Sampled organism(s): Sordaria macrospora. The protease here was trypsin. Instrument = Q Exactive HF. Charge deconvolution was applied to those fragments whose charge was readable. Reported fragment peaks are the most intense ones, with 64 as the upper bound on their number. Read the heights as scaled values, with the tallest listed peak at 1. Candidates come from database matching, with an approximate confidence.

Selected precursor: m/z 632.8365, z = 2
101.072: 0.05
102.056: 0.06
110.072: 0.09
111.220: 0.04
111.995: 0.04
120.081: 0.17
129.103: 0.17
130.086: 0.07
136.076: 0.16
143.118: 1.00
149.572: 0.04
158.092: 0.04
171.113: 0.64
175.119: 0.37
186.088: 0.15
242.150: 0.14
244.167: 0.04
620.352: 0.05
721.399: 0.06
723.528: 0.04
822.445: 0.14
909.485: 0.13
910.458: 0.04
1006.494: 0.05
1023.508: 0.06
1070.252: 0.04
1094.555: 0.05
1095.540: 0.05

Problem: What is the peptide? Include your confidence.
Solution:
- AVANSTTANFIR (confidence 99%)

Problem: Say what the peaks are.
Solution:
120.081	Imm-F
143.118	a(2)
158.092	y(1)-NH3
171.113	b(2)
175.119	y(1)
186.088	internal AN
242.150	b(3)
620.352	y(5)
721.399	y(6)
822.445	y(7)
909.485	y(8)
1006.494	y(9)-NH3
1023.508	y(9)
1094.555	y(10)

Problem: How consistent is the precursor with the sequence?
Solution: Against the calculated m/z of 632.8359, the error is +1.0 ppm.

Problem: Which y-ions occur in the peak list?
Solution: y1, y5, y6, y7, y8, y9 and y10.